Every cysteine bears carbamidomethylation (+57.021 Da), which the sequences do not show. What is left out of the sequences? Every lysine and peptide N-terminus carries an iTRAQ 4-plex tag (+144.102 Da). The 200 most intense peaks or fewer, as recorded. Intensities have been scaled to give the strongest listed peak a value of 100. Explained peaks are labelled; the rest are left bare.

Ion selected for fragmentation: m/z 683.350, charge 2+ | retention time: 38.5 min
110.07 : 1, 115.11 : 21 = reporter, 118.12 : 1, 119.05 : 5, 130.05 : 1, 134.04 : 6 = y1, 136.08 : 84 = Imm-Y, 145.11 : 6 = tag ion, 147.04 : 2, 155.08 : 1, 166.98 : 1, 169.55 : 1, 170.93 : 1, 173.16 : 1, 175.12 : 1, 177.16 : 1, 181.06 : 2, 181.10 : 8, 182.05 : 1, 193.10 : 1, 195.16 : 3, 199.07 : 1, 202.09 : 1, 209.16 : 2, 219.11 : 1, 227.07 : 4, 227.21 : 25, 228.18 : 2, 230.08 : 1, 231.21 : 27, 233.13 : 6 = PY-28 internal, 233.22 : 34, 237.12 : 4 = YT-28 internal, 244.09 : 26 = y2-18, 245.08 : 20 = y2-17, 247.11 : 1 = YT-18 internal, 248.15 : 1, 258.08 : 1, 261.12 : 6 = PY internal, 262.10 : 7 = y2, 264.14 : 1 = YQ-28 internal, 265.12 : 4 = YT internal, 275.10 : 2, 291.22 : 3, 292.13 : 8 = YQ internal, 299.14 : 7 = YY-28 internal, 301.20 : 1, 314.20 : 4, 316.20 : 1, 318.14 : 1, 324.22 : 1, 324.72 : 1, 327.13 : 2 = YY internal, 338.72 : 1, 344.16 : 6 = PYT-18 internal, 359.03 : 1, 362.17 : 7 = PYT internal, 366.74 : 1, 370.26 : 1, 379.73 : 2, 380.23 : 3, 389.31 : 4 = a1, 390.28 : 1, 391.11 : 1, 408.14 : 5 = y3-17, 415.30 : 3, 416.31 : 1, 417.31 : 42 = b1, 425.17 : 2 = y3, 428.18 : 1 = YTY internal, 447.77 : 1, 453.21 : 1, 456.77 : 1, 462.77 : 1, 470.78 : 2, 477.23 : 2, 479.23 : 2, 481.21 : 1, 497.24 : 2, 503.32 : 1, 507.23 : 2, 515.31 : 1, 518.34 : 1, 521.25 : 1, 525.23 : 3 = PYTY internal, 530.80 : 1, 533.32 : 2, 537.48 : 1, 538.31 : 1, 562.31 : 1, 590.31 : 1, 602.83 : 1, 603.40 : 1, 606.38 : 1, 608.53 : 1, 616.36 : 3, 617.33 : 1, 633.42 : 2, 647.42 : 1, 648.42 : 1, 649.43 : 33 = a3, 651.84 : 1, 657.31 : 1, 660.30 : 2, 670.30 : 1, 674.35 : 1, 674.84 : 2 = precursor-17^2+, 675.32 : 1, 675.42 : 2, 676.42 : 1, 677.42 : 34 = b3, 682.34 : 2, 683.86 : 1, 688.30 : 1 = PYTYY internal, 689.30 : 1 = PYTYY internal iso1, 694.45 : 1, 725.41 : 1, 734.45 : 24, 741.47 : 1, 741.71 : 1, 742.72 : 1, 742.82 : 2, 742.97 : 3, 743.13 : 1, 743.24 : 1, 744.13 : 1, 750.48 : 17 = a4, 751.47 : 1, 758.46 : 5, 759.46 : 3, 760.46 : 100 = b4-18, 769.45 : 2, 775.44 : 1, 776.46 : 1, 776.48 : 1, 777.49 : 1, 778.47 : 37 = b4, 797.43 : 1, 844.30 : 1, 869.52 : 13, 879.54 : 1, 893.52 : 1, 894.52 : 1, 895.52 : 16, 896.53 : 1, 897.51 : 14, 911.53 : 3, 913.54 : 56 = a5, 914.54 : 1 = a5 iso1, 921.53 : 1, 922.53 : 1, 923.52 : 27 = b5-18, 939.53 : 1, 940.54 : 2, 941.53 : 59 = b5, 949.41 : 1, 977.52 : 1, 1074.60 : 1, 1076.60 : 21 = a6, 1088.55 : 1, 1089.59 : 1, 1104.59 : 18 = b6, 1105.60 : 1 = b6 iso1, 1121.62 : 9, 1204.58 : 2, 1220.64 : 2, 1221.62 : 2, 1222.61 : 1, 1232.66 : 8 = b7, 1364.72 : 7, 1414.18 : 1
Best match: KPYTYYQD, 99%
PTMs: only the fixed ones; Chemical formula: C59[13C]6H92N12[15N]2O18; Cleavages seen: 6 of 7; Residues whose order the peaks leave open: P2-Y3
Likely co-fragmented peptide: MSNIEQQVK (2+), giving y1 291.22, y2 390.28, b3 477.23, y3 518.34, b4 590.31, y5 775.44

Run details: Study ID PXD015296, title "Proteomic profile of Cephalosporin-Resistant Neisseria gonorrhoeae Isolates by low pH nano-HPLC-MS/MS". This one is from Neisseria gonorrhoeae. Recorded for this sample: material: cells; medium: GC agar; time: 20 h growth; extract: whole-cell lysate, tryptic peptides; itraq channels: reference strain ATCC 49226 (114) and three cephalosporin-resistant clinical isolates (115, 116, 117). For digestion, trypsin was used. Instrument used: Q Exactive.